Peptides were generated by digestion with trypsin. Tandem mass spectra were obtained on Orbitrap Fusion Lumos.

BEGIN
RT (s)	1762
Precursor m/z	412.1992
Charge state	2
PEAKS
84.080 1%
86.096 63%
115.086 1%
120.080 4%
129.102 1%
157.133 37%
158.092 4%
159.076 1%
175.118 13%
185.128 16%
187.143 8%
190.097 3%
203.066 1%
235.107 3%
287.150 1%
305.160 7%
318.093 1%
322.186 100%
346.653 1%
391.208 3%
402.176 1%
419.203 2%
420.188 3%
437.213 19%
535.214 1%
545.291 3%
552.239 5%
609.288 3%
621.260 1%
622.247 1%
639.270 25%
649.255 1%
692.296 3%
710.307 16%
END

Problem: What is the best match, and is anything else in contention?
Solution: LASDDFR
How sure: very strong

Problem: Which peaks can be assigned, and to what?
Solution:
  86.096 L/I immonium
  120.080 F immonium
  157.133 a2
  158.092 y1-NH3
  159.076 int(AS)
  175.118 y1
  185.128 b2
  203.066 int(SD)
  305.160 y2-NH3
  318.093 int(SDD)
  322.186 y2
  346.653 y6-H2O 2+
  419.203 y3-H2O
  420.188 y3-NH3
  437.213 y3
  535.214 y4-NH3
  552.239 y4
  621.260 y5-H2O
  622.247 y5-NH3
  639.270 y5
  692.296 y6-H2O
  710.307 y6

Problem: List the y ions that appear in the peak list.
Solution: y1, y2, y3, y4, y5 and y6.

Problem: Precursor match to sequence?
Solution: Theory gives m/z 412.2009; the error is then -4.0 ppm.

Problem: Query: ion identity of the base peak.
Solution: The m/z 322.186 peak is y2, meaning the last 2 residues (FR), charge 1+.

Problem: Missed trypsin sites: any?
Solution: None were missed.